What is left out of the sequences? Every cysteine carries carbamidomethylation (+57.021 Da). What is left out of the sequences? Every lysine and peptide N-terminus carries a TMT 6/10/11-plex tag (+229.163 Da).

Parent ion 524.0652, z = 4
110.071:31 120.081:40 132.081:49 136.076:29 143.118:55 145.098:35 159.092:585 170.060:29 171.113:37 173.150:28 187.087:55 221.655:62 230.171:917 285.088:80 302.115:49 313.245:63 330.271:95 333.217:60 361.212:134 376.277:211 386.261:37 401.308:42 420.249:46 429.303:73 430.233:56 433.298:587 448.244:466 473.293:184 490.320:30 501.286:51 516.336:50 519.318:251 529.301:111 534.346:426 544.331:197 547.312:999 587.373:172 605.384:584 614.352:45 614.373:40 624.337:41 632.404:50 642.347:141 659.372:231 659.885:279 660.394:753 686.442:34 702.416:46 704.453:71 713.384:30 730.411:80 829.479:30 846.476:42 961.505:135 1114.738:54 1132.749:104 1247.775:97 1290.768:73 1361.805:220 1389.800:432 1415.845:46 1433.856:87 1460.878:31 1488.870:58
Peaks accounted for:
| m/z | ion |
|---|---|
| 376.277 | y1 |
| 433.298 | y2 |
| 534.346 | y3 |
| 605.384 | y4 |
| 704.453 | y5 |
| 1132.749 | y7 |
| 1247.775 | y8 |
| 1433.856 | y9 |
| 361.212 | b1 |
| 448.244 | b2 |
| 547.312 | b3 |
| 660.394 | b4 |
| 846.476 | b5 |
| 961.505 | b6 |
| 659.885 | b7++ |
| 1389.800 | b8 |
| 1488.870 | b9 |
| 516.336 | y3-H2O |
| 587.373 | y4-H2O |
| 686.442 | y5-H2O |
| 1114.738 | y7-H2O |
| 1415.845 | y9-H2O |
| 430.233 | b2-H2O |
| 529.301 | b3-H2O |
| 333.217 | a1 |
| 420.249 | a2 |
| 519.318 | a3 |
| 632.404 | a4 |
| 1361.805 | a8 |
| 1460.878 | a9 |
| 143.118 | internal AV-CO |
| 171.113 | internal AV |
| 302.115 | internal WD |
| 401.308 | internal KA-CO |
| 429.303 | internal KA |
| 473.293 | internal DK |
| 544.331 | internal DKA |
| 659.372 | internal WDK |
| 730.411 | internal WDKA |
| 159.092 | W immonium |
| 230.171 | tag ion |
Top hit: MSVIWDKAVATGK 99%
PTMs: only the fixed ones | Elemental formula: C87[13C]12H164N19[15N]3O24S | Calculated mass: 2092.2323 Da | Mass error: -0.3 ppm | Backbone bonds with an ion: 12 of 12 | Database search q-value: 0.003 | Residues the ladder does not order: none

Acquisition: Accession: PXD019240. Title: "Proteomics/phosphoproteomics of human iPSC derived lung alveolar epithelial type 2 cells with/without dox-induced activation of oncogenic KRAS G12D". Biological source: Homo sapiens. The digestion used trypsin. The measurements were made on Q Exactive HF-X. Processing: isotope clusters collapsed and converted to charge 1; other peaks left as measured.